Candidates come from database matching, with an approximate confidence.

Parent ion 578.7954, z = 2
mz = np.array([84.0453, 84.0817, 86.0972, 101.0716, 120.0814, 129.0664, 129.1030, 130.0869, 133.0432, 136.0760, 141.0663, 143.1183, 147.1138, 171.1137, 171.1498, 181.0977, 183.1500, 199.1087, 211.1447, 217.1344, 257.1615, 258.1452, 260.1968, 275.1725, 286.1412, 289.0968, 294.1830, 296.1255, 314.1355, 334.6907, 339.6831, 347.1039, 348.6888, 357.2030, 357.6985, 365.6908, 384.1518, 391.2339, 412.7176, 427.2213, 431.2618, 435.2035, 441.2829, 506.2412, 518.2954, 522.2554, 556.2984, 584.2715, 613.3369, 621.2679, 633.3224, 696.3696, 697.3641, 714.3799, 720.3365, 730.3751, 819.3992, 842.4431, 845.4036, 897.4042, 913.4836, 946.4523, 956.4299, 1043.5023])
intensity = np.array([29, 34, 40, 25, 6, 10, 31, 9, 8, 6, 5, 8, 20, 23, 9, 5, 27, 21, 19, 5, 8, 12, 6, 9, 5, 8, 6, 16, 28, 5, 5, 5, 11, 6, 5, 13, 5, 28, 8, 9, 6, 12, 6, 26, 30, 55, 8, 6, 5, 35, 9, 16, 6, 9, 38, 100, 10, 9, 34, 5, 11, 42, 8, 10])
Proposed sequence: LPTDPDSGNLK
Posterior probability: 99%
Modified residues: none
Elemental formula: C49H81N13O19
Mass error: -0.8 ppm
Explained intensity: 58%
Bond coverage: 9 of 10
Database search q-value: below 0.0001
Protein: RRM domain-containing protein (FUG_LOCUS257890, A0A2H3G6G4)
Residues the ladder does not order: G8-N9
Explained peaks:
mz,ion
147.1138,y1
260.1968,y2
431.2618,y4
518.2954,y5
633.3224,y6
730.3751,y7
365.6908,y7^2+
845.4036,y8
946.4523,y9
1043.5023,y10
522.2554,y10^2+
211.1447,b2
427.2213,b4
897.4042,b9
129.1030,y1-18
130.0869,y1-17
294.1830,b3-18
183.1500,a2
171.1137,internal PT-28
181.0977,internal PT-18
199.1087,internal PT
296.1255,internal PTD-18
314.1355,internal PTD
584.2715,internal PDSGNL
84.0817,immonium K-17
86.0972,immonium L/I
Likely co-fragmented peptide: KVNVDGTQAVVDAC[Carbamidomethyl]QK/3 at m/z 577.96, with y2 275.1725, y3 435.2035, b4 441.2829, y4 506.2412, b6 613.3369, y5 621.2679, b7 714.3799, y6 720.3365, b8 842.4431

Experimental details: The specimen is from Fusarium graminearum. Recorded for this sample: extract: stress granule-enriched fraction. Proteins were cut into peptides with trypsin. Analysis was carried out on Q Exactive.